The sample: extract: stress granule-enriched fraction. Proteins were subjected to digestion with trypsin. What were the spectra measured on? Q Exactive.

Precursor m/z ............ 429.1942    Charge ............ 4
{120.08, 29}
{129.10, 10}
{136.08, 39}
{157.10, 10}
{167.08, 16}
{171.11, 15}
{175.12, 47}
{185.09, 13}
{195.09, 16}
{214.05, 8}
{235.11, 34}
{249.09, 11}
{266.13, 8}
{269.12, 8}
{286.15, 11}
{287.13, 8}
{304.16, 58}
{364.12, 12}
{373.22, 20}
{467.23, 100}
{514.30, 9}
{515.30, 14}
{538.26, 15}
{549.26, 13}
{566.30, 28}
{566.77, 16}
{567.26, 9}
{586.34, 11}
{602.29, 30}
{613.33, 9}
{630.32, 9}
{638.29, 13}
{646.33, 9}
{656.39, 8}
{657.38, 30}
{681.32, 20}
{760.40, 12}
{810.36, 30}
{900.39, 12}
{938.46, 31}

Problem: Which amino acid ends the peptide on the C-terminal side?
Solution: Arginine (R)

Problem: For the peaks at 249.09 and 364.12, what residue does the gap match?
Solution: The gap equals 115.03 and corresponds to aspartate (D), which has a residue mass of 115.03.

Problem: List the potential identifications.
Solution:
* TM(+15.99)DFAGHKEDVYER (confidence 0.99)

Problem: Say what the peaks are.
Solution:
- 120.08: Imm-F
- 136.08: Imm-Y
- 175.12: y1
- 185.09: b2-CH4SO
- 195.09: int GH
- 249.09: b2
- 266.13: int AGH
- 286.15: y2-H2O
- 287.13: y2-NH3
- 304.16: y2
- 364.12: b3
- 467.23: y3
- 538.26: y8++
- 566.30: y4
- 566.77: y9++
- 602.29: y10++
- 681.32: y5
- 810.36: y6
- 938.46: y7